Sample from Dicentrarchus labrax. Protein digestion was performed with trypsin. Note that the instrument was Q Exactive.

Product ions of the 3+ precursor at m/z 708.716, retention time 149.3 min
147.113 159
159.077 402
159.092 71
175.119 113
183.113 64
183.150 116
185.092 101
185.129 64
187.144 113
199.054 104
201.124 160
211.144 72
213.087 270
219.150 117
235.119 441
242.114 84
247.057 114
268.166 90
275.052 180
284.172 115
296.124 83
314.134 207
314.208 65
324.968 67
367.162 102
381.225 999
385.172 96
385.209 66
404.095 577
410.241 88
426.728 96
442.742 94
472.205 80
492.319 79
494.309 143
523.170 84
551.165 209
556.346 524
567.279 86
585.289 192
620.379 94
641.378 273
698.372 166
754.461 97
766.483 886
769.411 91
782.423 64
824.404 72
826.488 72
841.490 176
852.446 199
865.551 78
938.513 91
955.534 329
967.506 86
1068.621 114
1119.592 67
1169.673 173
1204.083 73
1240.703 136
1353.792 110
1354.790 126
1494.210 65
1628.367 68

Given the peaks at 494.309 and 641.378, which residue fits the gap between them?
The match is phenylalanine (F): gap 147.069, residue mass 147.068.

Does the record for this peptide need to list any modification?
Negative.

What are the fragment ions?
381.225 -> y3, 159.077 -> a2, 955.534 -> y8, 641.378 -> y5, 314.134 -> internal-PDT, 585.289 -> internal-PDTASL, 841.490 -> y7, 1169.673 -> y10, 147.113 -> y1, 494.309 -> y4, 1240.703 -> y11, 1354.790 -> y12+i, 284.172 -> y2, 1068.621 -> y9, 1353.792 -> y12, 754.461 -> y6, 385.172 -> internal-APDT, 938.513 -> y8-17, 296.124 -> internal-PDT-18, 472.205 -> internal-PDTAS, 314.208 -> internal-SLL

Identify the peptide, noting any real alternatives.
DAPDTASLLATINSLFLPHK
Conf.: 98%

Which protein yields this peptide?
Spermatogenesis associated 20 (spata20, A0A8C4F973), residues 738 to 757.